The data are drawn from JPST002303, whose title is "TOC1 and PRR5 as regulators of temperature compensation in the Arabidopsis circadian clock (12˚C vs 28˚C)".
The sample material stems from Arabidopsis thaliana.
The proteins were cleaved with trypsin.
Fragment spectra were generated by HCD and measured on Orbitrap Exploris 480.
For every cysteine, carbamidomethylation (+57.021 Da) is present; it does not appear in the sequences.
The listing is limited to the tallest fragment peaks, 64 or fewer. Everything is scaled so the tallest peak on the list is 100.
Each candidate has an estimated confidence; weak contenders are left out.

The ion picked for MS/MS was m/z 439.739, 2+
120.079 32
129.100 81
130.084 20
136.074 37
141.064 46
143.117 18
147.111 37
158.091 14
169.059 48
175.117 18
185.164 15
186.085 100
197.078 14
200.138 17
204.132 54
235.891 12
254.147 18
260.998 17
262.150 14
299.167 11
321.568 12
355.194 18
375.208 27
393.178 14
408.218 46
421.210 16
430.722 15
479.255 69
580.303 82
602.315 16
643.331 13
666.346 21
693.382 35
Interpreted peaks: 186.09 is b2, 580.30 is y6, 129.10 is y1-H2O, 479.26 is y5, 204.13 is y2, 169.06 is b2-NH3, 408.22 is y4, 147.11 is y1, 693.38 is y7, 120.08 is immonium F, 130.08 is y1-NH3, 158.09 is a2, 299.17 is b3
Candidate: ANLTAGFGK, confident
Modified residues: none | Formula: C39H63N11O12 | Calculated monoisotopic mass: 877.4658 Da | Intensity explained: 62% | Order not fixed by the main ion series: A1-N2, G6-F7